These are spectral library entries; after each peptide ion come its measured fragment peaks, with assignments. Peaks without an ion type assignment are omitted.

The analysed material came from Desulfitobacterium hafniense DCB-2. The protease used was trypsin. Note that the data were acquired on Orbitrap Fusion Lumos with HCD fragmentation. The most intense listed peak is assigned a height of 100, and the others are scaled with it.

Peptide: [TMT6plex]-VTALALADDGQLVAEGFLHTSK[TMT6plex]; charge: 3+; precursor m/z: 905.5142
[101.071,3.2] = Q immonium,
[110.072,12.8] = H immonium,
[173.056,3.8] = internal DG,
[185.129,4.7] = internal AL,
[186.088,4.2] = internal GQ,
[230.171,25.1] = whole tag,
[231.062,5.3] = internal DD,
[239.115,5.1] = internal HT,
[251.151,5.9] = internal LH,
[258.109,3.6] = internal AEG,
[288.084,3.6] = internal DDG,
[300.157,5.7] = internal LAD,
[301.116,5.1] = internal DGQ,
[301.245,8.8] = a1,
[302.100,6.5] = internal ADD,
[329.240,12.7] = b1,
[342.207,8.5] = y4-H2O²⁺,
[351.212,8.5] = y4²⁺,
[359.121,3.8] = internal ADDG,
[376.278,12.0] = y1,
[415.184,3.8] = internal LADD,
[416.143,5.3] = internal DDGQ,
[430.288,10.5] = b2,
[463.310,30.2] = y2,
[473.332,4.0] = a3,
[501.326,29.7] = b3,
[509.801,3.2] = y7²⁺,
[546.347,3.5] = y3-H2O,
[564.359,48.9] = y3,
[614.411,39.7] = b4,
[657.452,5.1] = a5,
[683.408,6.6] = y4-H2O,
[685.448,100.0] = b5,
[701.418,37.6] = y4,
[798.532,54.2] = b6,
[814.502,13.1] = y5,
[869.570,22.5] = b7,
[961.570,5.1] = y6,
[984.597,18.7] = b8,
[1018.592,20.4] = y7,
[1099.624,17.9] = b9,
[1147.635,12.5] = y8,
[1156.646,17.3] = b10,
[1200.662,3.3] = y9-H2O,
[1218.672,20.6] = y9,
[1256.706,4.3] = a11,
[1284.704,14.4] = b11,
[1317.739,9.2] = y10,
[1397.789,5.2] = b12
Match confidence: almost certain

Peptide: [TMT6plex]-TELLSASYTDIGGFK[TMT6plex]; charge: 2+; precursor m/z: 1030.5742
[120.081,4.8] = F immonium,
[136.076,12.3] = Y immonium,
[223.108,3.6] = internal SY-CO,
[230.171,99.1] = whole tag,
[251.104,3.9] = internal SY,
[303.224,15.0] = a1,
[331.219,26.2] = b1,
[376.277,36.7] = y1,
[380.146,3.2] = internal YTD,
[432.267,27.2] = a2,
[442.252,7.7] = b2-H2O,
[460.262,100.0] = b2,
[523.346,13.6] = y2,
[545.352,20.8] = a3,
[573.346,63.8] = b3,
[580.368,18.3] = y3,
[637.389,37.3] = y4,
[658.435,10.5] = a4,
[686.431,41.6] = b4,
[745.466,6.4] = a5,
[750.473,34.2] = y5,
[755.451,12.3] = b5-H2O,
[773.462,28.9] = b5,
[816.505,4.1] = a6,
[826.490,9.5] = b6-H2O,
[844.500,14.0] = b6,
[865.500,10.7] = y6,
[913.519,8.5] = b7-H2O,
[931.530,13.9] = b7,
[966.547,8.9] = y7,
[1076.585,4.4] = b8-H2O,
[1129.610,4.9] = y8,
[1195.638,4.9] = b9,
[1196.646,5.8] = b9+i,
[1216.643,7.8] = y9,
[1217.644,11.7] = y9+i,
[1310.666,11.7] = b10,
[1374.716,7.9] = y11
Match confidence: almost certain

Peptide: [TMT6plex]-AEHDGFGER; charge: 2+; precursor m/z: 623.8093
[110.072,20.7] = H immonium,
[120.081,9.3] = F immonium,
[158.093,11.2] = y1-NH3,
[159.077,3.6] = internal GE-CO,
[175.120,37.3] = y1,
[177.103,5.5] = internal GF-CO,
[187.072,6.8] = internal GE,
[205.098,4.0] = internal GF,
[230.171,36.8] = whole tag,
[249.099,6.0] = internal EH-H2O,
[253.094,10.3] = internal HD,
[262.120,3.6] = internal GFG,
[267.110,6.2] = internal EH,
[273.214,13.4] = a1,
[301.209,19.3] = b1,
[341.673,21.8] = b4²⁺,
[344.158,10.3] = y3-NH3,
[361.183,4.8] = y3,
[364.127,4.4] = internal EHD-H2O,
[370.184,26.4] = b5²⁺,
[382.137,4.4] = internal EHD,
[402.257,15.2] = a2,
[409.184,3.6] = y7²⁺,
[430.252,36.1] = b2,
[472.230,6.3] = b7²⁺,
[508.254,3.7] = y4,
[539.316,8.5] = a3,
[548.249,5.7] = y5-NH3,
[565.275,100.0] = y5,
[567.312,10.2] = b3,
[680.302,8.0] = y6,
[682.339,37.0] = b4,
[739.360,9.8] = b5,
[817.361,18.6] = y7,
[858.434,9.5] = a6,
[886.429,4.6] = b6,
[943.450,5.9] = b7,
[946.404,8.0] = y8
Match confidence: almost certain

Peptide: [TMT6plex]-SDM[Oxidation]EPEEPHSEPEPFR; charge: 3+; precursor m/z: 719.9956
[102.055,13.0] = E immonium,
[110.072,36.6] = H immonium,
[158.093,6.6] = y1-NH3,
[175.119,38.3] = y1,
[199.108,14.7] = internal EP-CO,
[207.124,35.4] = internal PH-CO,
[209.092,6.1] = internal EP-H2O,
[217.134,11.5] = internal PF-CO,
[225.099,10.7] = internal HS,
[227.103,36.5] = internal EP,
[230.171,31.5] = whole tag,
[235.119,54.8] = internal PH,
[245.129,9.6] = internal PF,
[289.208,6.3] = a1,
[305.161,9.6] = y2-NH3,
[317.203,7.2] = b1,
[338.135,8.8] = internal EPE-H2O,
[356.146,17.7] = internal EPE,
[402.215,39.7] = y3-NH3,
[404.236,13.8] = a2,
[419.241,74.8] = y3,
[432.231,49.4] = b2,
[451.195,7.8] = internal EPHS,
[490.734,9.0] = y8-H2O²⁺,
[499.739,16.4] = y8²⁺,
[515.268,16.1] = b3-CH4SO,
[539.261,7.7] = y9-H2O²⁺,
[548.266,12.1] = y9²⁺,
[579.266,17.4] = b3,
[628.312,8.7] = y5-NH3,
[644.312,76.9] = b4-CH4SO,
[645.337,100.0] = y5,
[680.316,14.5] = a4,
[708.310,53.9] = b4,
[756.369,8.1] = y6-H2O,
[774.380,21.8] = y6,
[861.412,98.5] = y7,
[870.407,38.2] = b6-CH4SO,
[934.405,16.8] = b6,
[998.471,35.1] = y8,
[999.454,58.9] = b7-CH4SO,
[1035.455,7.6] = a7,
[1063.448,30.6] = b7,
[1095.524,53.3] = y9,
[1450.663,7.9] = y12
Match confidence: almost certain